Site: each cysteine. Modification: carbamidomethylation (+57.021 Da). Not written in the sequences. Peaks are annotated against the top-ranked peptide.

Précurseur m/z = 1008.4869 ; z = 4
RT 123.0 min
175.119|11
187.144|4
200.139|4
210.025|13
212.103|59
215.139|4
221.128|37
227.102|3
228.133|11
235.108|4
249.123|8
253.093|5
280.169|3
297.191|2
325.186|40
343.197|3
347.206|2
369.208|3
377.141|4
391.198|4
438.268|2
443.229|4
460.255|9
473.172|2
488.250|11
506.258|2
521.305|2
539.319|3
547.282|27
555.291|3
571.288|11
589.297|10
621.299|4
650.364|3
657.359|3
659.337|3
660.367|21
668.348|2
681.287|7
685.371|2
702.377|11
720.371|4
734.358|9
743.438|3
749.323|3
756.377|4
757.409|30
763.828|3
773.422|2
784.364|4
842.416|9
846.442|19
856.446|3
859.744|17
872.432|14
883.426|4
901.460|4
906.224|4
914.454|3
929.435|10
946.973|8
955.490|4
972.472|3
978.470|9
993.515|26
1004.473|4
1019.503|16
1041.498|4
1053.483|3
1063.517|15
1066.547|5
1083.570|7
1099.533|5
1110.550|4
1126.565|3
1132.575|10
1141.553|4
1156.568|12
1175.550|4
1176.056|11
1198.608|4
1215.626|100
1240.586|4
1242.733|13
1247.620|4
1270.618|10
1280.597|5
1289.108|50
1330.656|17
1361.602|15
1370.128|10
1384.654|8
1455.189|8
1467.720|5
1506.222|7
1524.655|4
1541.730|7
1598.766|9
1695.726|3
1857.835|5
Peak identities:
y1	175.119
y6	757.409
y7	872.432
y8	1019.503
y10	1215.626
y11	1330.656
y12	1467.720
y12++	734.358
y13	1598.766
y17++	978.470
y19++	1063.517
y21++	1175.550
y24++	1370.128
y26++	1455.189
b2	249.123
y10-NH3	1198.608
y24-NH3++	1361.602
b5-H2O	555.291
a2	221.128
internal-PNL	325.186
internal-LATG	343.197
internal-NLY	391.198
internal-PNLY	488.250
internal-PNLYT	589.297
internal-PESHGI	621.299
internal-PNLYTL	702.377
y21++ 13C	1176.056
Suggested sequence: TFPNLYTLATGLYPESHGIVGNSMHDPVFDANFHLR [90%]
Monoisotopic mass: 4029.9472 Da; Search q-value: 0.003; Organism: Salmo salar; Observed mass: 4029.918 Da; Order taken from the database: T1-F2, P3-T10, G11-L12, Y13-E15, S16-H17, G18-I19, V20-S23, P27-V28, A31-L35

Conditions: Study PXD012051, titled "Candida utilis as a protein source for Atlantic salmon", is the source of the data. Sample origin: Salmo salar. Conditions of this sample: material: blood plasma. Enzyme: trypsin. Measured on Q Exactive.